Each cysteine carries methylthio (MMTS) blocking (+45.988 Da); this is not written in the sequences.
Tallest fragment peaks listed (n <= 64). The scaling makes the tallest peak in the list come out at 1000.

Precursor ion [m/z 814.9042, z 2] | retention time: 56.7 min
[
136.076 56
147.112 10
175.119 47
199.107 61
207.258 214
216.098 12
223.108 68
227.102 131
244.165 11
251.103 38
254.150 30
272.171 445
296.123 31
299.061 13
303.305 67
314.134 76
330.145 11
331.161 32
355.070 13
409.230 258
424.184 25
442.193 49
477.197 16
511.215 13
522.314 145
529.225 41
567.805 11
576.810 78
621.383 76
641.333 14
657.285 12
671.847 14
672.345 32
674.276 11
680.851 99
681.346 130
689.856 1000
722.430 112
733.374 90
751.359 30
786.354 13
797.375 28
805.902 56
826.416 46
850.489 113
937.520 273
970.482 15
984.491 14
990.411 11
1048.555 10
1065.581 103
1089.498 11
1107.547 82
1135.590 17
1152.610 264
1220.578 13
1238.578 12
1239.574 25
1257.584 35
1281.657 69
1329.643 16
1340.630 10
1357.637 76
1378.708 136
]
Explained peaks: y1 at 175.12; y2 at 272.17; y3 at 409.23; y4 at 522.31; y5 at 621.38; y6 at 722.43; y7 at 850.49; y8 at 937.52; y9 at 1065.58; y10 at 1152.61; y10 2+ at 576.81; y11 at 1281.66; y11 2+ at 641.33; y12 at 1378.71; y12 2+ at 689.86; y13 2+ at 733.37; b2 at 251.10; b4 at 477.20; b11 at 1220.58; b12 at 1357.64; y9-NH3 at 1048.56; y10-NH3 at 1135.59; y10-H2O 2+ at 567.81; y12-H2O 2+ at 680.85; y12-NH3 2+ at 681.35; b3-H2O at 330.15; b6-H2O at 674.28; b9-H2O at 990.41; a2 at 223.11; a12 at 1329.64; p-H2O 2+ at 805.90; int(PE-CO) at 199.11; int(SQ) at 216.10; int(PE) at 227.10; int(SPE-H2O) at 296.12; int(SPE) at 314.13; int(PESQ) at 442.19; int(PESQS) at 529.23; int(PESQSQ) at 657.29; imm Y at 136.08
Top hit: YSPESQSQTVLHPR
Match probability: 99%
Formula: C70H109N21O24 | Intensity explained: 84% | Cleavages seen: 13 of 13 | Protein: Nuclear receptor corepressor 1 (Ncor1, Q60974) | Protein positions: 2115-2128 | Measured neutral mass: 1627.794 Da | Stretches of unproven order: none

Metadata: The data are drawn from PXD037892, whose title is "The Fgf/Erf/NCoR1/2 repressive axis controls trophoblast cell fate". The sample originates from Mus musculus. Experimental condition: strain: TSGFP trophoblast stem cell line; material: trophoblast stem cells; genotype: Tbl1x-3xFlag overexpression; treatment: PD0325901; dose: 3 µM; extract: anti-FLAG co-immunoprecipitation of nuclear extract, on-bead digest; method: Q Exactive HF. The digesting enzyme was trypsin. Fragmentation type: HCD.